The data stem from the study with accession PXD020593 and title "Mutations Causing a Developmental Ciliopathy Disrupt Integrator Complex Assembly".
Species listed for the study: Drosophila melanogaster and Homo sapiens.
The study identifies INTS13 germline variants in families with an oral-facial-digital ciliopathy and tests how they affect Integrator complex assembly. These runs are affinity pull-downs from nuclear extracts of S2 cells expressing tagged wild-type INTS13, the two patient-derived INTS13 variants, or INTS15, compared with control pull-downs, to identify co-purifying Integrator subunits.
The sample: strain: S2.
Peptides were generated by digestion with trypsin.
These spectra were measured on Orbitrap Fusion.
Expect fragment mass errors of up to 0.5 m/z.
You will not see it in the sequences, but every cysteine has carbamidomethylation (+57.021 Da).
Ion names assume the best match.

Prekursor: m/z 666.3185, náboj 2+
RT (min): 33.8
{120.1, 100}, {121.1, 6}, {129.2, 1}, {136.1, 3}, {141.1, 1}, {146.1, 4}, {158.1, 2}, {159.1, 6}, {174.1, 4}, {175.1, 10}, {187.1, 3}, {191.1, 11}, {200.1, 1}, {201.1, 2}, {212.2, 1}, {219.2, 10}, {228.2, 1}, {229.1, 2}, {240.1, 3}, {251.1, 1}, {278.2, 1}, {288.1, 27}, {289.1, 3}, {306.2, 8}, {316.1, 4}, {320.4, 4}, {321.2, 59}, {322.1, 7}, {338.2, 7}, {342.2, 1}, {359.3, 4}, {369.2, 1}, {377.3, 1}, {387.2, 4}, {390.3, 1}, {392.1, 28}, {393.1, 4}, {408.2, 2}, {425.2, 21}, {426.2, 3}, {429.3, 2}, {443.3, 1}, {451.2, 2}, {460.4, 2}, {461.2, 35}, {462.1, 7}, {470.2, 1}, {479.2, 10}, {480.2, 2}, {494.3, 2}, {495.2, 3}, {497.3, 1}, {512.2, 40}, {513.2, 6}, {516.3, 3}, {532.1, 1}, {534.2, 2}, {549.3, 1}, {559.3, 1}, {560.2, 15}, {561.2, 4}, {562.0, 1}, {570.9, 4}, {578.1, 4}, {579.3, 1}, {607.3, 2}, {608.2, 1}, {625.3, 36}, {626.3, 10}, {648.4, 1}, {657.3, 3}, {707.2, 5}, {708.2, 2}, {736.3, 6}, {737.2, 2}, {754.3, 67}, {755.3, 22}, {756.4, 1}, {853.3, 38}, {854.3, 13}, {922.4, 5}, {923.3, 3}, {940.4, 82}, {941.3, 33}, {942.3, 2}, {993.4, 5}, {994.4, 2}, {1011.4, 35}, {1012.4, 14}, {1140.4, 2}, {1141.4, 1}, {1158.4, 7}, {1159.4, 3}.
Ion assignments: 175.1 (y_1 +R), 338.2 (y_2 +Y), 425.2 (y_3 +S), 512.2 (y_4 +S), 625.3 (y_5 +L), 754.3 (y_6 +E), 853.3 (y_7 +V), 940.4 (y_8 +S), 1011.4 (y_9 +A), 1158.4 (y_10 +F), 174.1 (b_1 +[+42.0106]-M), 321.2 (b_2 +F), 392.1 (b_3 +A), 479.2 (b_4 +S), 578.1 (b_5 +V), 707.2 (b_6 +E), 495.2 (y_4-NH3), 736.3 (y_6-H2O), 922.4 (y_8-H2O), 993.4 (y_9-H2O), 461.2 (b_4-H2O), 560.2 (b_5-H2O), 146.1 (a_1), 657.3 (prec-H2O²⁺), 120.1 (F immonium), 136.1 (Y immonium), 393.1 (b_3 isotope), 426.2 (y_3 isotope), 462.1 (b_4-H2O isotope), 480.2 (b_4 isotope), 513.2 (y_4 isotope), 561.2 (b_5-H2O isotope), 626.3 (y_5 isotope), 708.2 (b_6 isotope), 737.2 (y_6-H2O isotope), 755.3 (y_6 isotope), 854.3 (y_7 isotope), 941.3 (y_8 isotope), 1012.4 (y_9 isotope), 1159.4 (y_10 isotope)
Leading candidate: [+42.0106]-MFASVELSSYR
Probability: 99%
Chemical formula: C59H90N14O19S
Precursor mass error: -0.2 ppm
Cleavages seen: 10 of 10
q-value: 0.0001
Taxon: Drosophila melanogaster
Neutral mass: 1330.622 Da
Order not shown by the fragments: none